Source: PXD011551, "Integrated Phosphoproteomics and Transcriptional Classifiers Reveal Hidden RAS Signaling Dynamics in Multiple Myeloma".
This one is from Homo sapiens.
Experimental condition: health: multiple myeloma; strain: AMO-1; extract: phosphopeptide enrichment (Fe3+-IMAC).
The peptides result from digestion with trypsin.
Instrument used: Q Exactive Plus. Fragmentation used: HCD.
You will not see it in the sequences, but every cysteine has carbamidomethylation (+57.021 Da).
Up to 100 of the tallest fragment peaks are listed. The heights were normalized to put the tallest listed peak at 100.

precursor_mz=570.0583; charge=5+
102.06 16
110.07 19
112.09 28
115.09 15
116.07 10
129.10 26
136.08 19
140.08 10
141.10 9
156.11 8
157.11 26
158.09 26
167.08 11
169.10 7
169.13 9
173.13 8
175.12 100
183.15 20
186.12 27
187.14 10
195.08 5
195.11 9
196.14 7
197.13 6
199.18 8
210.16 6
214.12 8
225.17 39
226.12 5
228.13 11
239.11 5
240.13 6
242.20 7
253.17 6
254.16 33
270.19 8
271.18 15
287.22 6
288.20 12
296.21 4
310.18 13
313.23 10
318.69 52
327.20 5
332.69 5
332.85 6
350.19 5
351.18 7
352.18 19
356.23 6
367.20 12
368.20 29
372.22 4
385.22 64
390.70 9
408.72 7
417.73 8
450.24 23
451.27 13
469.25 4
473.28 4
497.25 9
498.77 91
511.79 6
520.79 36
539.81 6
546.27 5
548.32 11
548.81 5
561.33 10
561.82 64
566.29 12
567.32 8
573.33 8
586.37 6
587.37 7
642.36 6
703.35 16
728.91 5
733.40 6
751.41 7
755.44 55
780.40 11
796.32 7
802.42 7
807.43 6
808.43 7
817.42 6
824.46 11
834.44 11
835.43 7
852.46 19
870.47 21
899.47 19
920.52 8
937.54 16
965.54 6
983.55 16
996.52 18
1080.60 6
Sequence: RPNEDS(ph)DEDEEKGAVVPPVHDIYR, good, 85% or another sequence or form, speculative, 15%
Molecular formula: C117H181N34O47P
Precursor mass error: -0.2 ppm
Intensity explained: 37%
Cleavages seen: 9 of 23
Taxon: Homo sapiens
Precursor neutral mass: 2845.255 Da
Peak annotations:
y1: 175.12
y3: 451.27
y4: 566.29
y5: 703.35
y5^2: 352.18
y6: 802.42
y7: 899.47
y7^2: 450.24
y8: 996.52
y8^2: 498.77
y8^3: 332.85
b2: 254.16
b4: 497.25
y1-H2O: 157.11
y1-NH3: 158.09
b3-H2O: 350.19
b3-NH3: 351.18
b7-H3PO4: 796.32
a4: 469.25
internal-GAV: 228.13
internal-GAVV: 327.20
internal-KGAV: 356.23
internal-PPVHD: 546.27
immonium E: 102.06
immonium H: 110.07
immonium R-NH3: 112.09
immonium Y: 136.08